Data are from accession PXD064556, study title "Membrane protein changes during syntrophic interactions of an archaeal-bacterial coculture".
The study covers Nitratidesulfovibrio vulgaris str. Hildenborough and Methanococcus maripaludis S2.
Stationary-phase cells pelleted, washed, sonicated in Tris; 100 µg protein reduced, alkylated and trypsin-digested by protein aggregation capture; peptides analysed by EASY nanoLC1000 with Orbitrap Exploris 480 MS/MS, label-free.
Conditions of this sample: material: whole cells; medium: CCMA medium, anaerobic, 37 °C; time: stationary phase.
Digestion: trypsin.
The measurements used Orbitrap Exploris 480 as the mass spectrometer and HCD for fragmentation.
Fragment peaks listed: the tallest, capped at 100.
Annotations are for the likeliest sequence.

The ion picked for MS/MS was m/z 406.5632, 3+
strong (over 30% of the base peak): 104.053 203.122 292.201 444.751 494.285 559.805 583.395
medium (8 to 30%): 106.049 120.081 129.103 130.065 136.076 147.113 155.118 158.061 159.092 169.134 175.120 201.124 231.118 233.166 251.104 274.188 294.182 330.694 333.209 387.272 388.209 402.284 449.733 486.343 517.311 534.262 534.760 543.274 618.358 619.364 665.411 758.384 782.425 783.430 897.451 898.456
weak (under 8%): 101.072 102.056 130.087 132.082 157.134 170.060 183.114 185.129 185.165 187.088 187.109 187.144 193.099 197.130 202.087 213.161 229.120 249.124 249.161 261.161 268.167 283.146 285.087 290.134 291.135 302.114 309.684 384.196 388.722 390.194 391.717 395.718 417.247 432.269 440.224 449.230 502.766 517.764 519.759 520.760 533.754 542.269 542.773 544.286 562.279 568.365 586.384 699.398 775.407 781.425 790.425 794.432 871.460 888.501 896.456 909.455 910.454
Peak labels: 102.056 [imm(E)]; 104.053 [imm(M)]; 175.120 [y(1)]; 203.122 [a(2)]; 231.118 [b(2)]; 330.694 [y(5)++]; 388.209 [y(6)++]; 432.269 [y(3)]; 444.751 [y(7)++]; 494.285 [y(8)++]; 544.286 [y(4)-NH3]; 559.805 [y(9)++]; 758.384 [y(6)-NH3]; 775.407 [y(6)]; 871.460 [y(7)-NH3]; 888.501 [y(7)]
Plausible peptides:
1. VMVLDVETRR (very high)
Precursor mass error: +6.5 ppm
Share of listed intensity explained: 33%
Bonds covered: 7 of 9
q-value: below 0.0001
Source protein: ATP-dependent RNA helicase, DEAD/DEAH box family (DVU_0256, Q72FF8)
Species: Nitratidesulfovibrio vulgaris
Observed mass: 1216.668 Da
Residues the ladder does not order: V6-E7, T8-R9
Apparently also in the isolation window: MWDYTDKVR (3+), giving 274.188 [y(2)]; 402.284 [y(3)]; 517.311 [y(4)]; 618.358 [y(5)]; 781.425 [y(6)]; 896.456 [y(7)]